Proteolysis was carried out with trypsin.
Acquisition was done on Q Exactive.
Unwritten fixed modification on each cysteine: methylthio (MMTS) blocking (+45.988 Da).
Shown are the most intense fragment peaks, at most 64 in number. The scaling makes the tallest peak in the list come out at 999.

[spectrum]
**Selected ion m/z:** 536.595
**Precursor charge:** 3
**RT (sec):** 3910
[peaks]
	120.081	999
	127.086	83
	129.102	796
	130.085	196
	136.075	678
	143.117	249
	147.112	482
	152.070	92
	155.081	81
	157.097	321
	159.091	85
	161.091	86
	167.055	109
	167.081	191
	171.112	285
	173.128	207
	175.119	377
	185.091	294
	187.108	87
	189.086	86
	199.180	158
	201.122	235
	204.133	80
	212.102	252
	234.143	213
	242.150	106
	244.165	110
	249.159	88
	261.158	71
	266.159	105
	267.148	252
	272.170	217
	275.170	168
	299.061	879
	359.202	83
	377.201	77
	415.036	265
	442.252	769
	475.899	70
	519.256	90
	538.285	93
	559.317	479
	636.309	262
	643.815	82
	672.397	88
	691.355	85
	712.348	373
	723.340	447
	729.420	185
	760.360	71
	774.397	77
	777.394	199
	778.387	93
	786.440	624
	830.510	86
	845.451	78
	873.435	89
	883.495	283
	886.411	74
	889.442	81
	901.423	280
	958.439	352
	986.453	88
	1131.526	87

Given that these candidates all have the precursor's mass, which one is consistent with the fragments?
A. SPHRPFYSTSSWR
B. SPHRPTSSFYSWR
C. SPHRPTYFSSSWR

Option A. Ion types: b and y; matched: 7 for A, 4 for B and 4 for C.

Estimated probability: 99%
Peak identities:
imm(F): 120.081
imm(Y): 136.075
a2: 157.097
imm(W): 159.091
b2-18: 167.081
y1: 175.119
b2: 185.091
HRPF internal: 538.285
y5: 636.309
y10^2: 643.815
y11^2: 712.348
y6: 723.340
y7: 886.411